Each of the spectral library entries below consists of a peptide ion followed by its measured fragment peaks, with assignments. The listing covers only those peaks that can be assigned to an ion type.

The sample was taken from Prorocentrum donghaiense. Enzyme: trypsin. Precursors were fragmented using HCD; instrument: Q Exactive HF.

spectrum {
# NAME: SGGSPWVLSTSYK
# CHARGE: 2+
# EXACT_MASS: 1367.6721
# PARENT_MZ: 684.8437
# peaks
- 147.11   100 = y1
- 698.37   93 = y6
- 202.08   92 = b3
- 145.06   89 = b2
- 129.10   87 = y1-H2O
- 797.44   83 = y7
- 1080.57   76 = y9
- 585.28   55 = y5
- 983.52   51 = y8
- 130.09   50 = y1-NH3
- 136.08   42 = imm Y
- 383.21   39 = internal PWV
- 271.10   36 = b4-H2O
- 289.11   36 = b4
- 117.07   32 = a2
- 159.09   24 = imm W
- 397.21   24 = y3
- 261.12   20 = a4
- 498.25   20 = y4
- 310.18   17 = y2
- 184.07   16 = b3-H2O
}
Confidence: 99%

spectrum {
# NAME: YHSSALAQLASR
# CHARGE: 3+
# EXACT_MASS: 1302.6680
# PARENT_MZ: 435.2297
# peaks
- 333.19   100 = y3
- 175.12   92 = y1
- 446.27   82 = y4
- 110.07   45 = imm H
- 136.08   45 = imm Y
- 301.13   35 = b2
- 557.30   35 = y5-NH3
- 574.33   34 = y5
- 101.07   34 = imm Q
- 546.23   34 = b5
- 157.13   29 = internal AL-CO
- 262.15   27 = y2
- 528.22   27 = b5-H2O
- 200.10   23 = internal AQ
- 185.13   21 = internal AL
- 245.12   21 = y2-NH3
- 158.09   18 = y1-NH3
- 730.35   14 = b7
- 645.36   14 = y6
- 112.09   10 = imm R-NH3
- 641.30   10 = b6-H2O
- 518.24   9 = a5
- 388.16   5 = b3
- 316.16   5 = y3-NH3
- 159.08   5 = internal SA
- 225.10   5 = internal HS
- 315.17   5 = y3-H2O
}
Confidence: 99%

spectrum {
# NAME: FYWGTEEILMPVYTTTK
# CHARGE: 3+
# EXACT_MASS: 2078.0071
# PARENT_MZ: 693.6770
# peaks
- 809.44   100 = y7
- 120.08   98 = imm F
- 104.05   47 = imm M
- 136.08   42 = imm Y
- 169.13   39 = internal PV-CO
- 613.32   35 = y5
- 283.14   27 = a2
- 197.13   27 = internal PV
- 159.09   25 = imm W
- 940.48   24 = y8
- 129.10   21 = y1-H2O
- 450.26   20 = y4
- 147.11   19 = y1
- 913.37   19 = b7
- 248.16   14 = y2
- 712.39   13 = y6
- 349.21   13 = y3
- 102.06   10 = imm E
- 895.36   9 = b7-H2O
- 360.19   9 = internal PVY
- 1026.46   9 = b8
- 405.23   9 = y7++
- 1053.56   9 = y9
- 130.09   8 = y1-NH3
- 372.18   8 = internal EEI
- 461.24   7 = internal PVYT
- 311.14   6 = b2
- 259.09   6 = internal EE
- 791.43   5 = y7-H2O
}
Confidence: 99%

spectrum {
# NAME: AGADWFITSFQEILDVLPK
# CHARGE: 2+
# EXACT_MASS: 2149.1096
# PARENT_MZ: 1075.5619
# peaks
- 244.16   100 = y2
- 315.13   41 = b4
- 159.09   40 = imm W
- 1389.76   38 = y12
- 357.25   32 = y3
- 648.28   32 = b6
- 473.21   28 = a5
- 501.21   28 = b5
- 334.15   26 = internal WF
- 302.11   22 = internal DW
- 456.32   19 = y4
- 1288.71   18 = y11
- 571.34   18 = y5
- 147.11   18 = y1
- 1502.85   17 = y13
- 306.16   17 = internal WF-CO
- 620.28   15 = a6
- 449.18   15 = internal DWF
- 129.10   14 = y1-H2O
- 684.42   14 = y6
- 226.15   13 = y2-H2O
- 1201.68   13 = y10
- 200.10   12 = b3
- 120.08   11 = imm F
- 761.36   11 = b7
- 129.07   11 = b2
- 1054.61   9 = y9
- 492.21   8 = internal SFQE
- 244.09   8 = internal GAD
- 274.12   8 = internal DW-CO
- 797.52   8 = y7
- 430.17   8 = internal GADW
- 276.13   8 = internal FQ
- 373.15   7 = internal ADW
- 630.26   7 = b6-H2O
- 733.36   6 = a7
}
Confidence: 99%

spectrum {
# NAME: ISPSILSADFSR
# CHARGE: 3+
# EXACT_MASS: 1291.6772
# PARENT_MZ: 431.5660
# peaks
- 409.22   100 = y3
- 682.31   96 = y6
- 524.25   75 = y4
- 120.08   55 = imm F
- 185.09   55 = internal SP
- 280.17   55 = b3-H2O
- 175.12   51 = y1
- 173.13   47 = a2
- 167.08   46 = internal SP-H2O
- 201.12   46 = b2
- 595.28   44 = y5
- 367.20   43 = b4-H2O
- 131.08   32 = internal SA-CO
- 298.18   29 = b3
- 480.28   27 = b5-H2O
- 262.15   26 = y2
- 157.10   23 = internal SP-CO
- 159.08   22 = internal SA
- 245.12   21 = y2-NH3
- 254.11   21 = y4-NH3++
- 795.40   19 = y7
- 498.29   18 = b5
- 385.21   16 = b4
- 235.11   15 = internal FS
- 274.10   14 = internal SAD
- 158.09   14 = y1-NH3
- 270.18   12 = a3
- 183.11   9 = b2-H2O
- 187.07   9 = internal AD
- 272.12   8 = internal SPS
- 470.30   8 = a5
- 777.39   8 = y7-H2O
- 392.19   8 = y3-NH3
- 664.30   8 = y6-H2O
- 141.07   7 = internal SA-H2O
- 995.52   6 = y9
}
Confidence: 99%